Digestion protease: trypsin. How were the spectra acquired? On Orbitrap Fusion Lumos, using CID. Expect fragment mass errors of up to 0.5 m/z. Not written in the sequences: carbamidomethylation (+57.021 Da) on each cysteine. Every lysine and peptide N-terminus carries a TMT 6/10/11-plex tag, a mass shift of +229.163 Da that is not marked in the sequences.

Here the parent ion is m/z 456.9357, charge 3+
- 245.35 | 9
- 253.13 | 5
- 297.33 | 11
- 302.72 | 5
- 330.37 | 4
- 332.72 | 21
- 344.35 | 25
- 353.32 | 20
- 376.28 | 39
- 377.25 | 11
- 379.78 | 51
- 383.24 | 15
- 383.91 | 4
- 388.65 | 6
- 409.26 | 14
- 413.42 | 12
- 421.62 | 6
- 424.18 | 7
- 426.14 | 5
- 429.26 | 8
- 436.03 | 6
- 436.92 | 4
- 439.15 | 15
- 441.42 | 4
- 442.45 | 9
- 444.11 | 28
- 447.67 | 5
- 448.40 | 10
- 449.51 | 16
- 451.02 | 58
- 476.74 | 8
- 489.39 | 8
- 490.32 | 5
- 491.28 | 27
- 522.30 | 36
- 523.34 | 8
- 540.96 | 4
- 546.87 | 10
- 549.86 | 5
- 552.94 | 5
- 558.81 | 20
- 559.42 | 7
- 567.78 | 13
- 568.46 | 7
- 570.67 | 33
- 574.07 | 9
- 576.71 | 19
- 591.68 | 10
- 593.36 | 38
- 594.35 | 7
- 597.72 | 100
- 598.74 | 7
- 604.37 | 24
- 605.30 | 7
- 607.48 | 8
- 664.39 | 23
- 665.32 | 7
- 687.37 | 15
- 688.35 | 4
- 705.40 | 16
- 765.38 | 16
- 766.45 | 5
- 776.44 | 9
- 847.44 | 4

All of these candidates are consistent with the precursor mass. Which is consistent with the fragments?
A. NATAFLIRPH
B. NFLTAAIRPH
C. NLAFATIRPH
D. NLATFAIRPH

Answer B: NFLTAAIRPH. Matched b and y ions per candidate: 7 for A, 17 for B, 8 for C and 11 for D.

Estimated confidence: 99%
Explained peaks: {"253.13": "y2", "409.26": "y3", "522.30": "y4", "593.36": "y5", "297.33": "y5²⁺", "664.39": "y6", "332.72": "y6²⁺", "765.38": "y7", "383.24": "y7²⁺", "491.28": "b2", "604.37": "b3", "705.40": "b4", "776.44": "b5", "847.44": "b6", "558.81": "b8²⁺", "607.48": "b9²⁺", "687.37": "b4-H2O", "379.78": "b5-H2O²⁺", "451.02": "parent-H2O³⁺", "523.34": "y4 13C", "594.35": "y5 13C", "605.30": "b3 13C", "665.32": "y6 13C", "766.45": "y7 13C"}